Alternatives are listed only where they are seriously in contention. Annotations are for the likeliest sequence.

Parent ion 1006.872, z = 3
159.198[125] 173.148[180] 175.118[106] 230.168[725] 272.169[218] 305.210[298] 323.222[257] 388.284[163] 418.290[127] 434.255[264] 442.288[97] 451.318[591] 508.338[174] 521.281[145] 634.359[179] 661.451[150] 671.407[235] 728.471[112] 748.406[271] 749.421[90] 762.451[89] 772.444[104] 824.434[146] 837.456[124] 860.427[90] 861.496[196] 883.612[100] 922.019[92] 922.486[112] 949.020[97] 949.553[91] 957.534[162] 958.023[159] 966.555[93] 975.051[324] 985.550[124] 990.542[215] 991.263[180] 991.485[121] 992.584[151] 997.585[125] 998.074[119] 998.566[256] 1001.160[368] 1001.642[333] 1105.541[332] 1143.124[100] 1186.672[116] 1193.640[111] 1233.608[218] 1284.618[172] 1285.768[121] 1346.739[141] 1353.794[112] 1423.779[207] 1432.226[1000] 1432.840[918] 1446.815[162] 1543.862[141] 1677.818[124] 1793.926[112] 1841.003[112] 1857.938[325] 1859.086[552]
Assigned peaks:
mz,ion
451.318,y1
883.612,y2
671.407,y6(2+)
1543.862,y8
772.444,y8(2+)
957.534,y11(2+)
434.255,b1
521.281,b2
634.359,b3
748.406,b4
861.496,b5
990.542,b6
1233.608,b8
1346.739,b9
1677.818,b12
949.020,y11-17(2+)
Match: (+304.21)-ESLNLEDQIESDESELK(+304.21)K(+304.21)
Certainty: confident
Runners-up: none
PTMs: a TMTpro tag on the N-terminus, a TMTpro tag on K17 and a TMTpro tag on K18
Elemental formula: C111[13C]21H219N25[15N]6O47
Calculated monoisotopic mass: 3017.6226 Da
Share of listed intensity explained: 23%
Neutral mass: 3017.594 Da
Order taken from the database: S11-D12, E13-L16

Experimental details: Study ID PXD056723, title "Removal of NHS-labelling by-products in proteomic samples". Species listed for the study: Homo sapiens and Bos taurus. Sample conditions: strain: Expi293; material: cell line tryptic peptides; treatment: Tris quench. The enzyme used for digestion was trypsin. MS2 spectra: HCD, acquired on Orbitrap Ascend.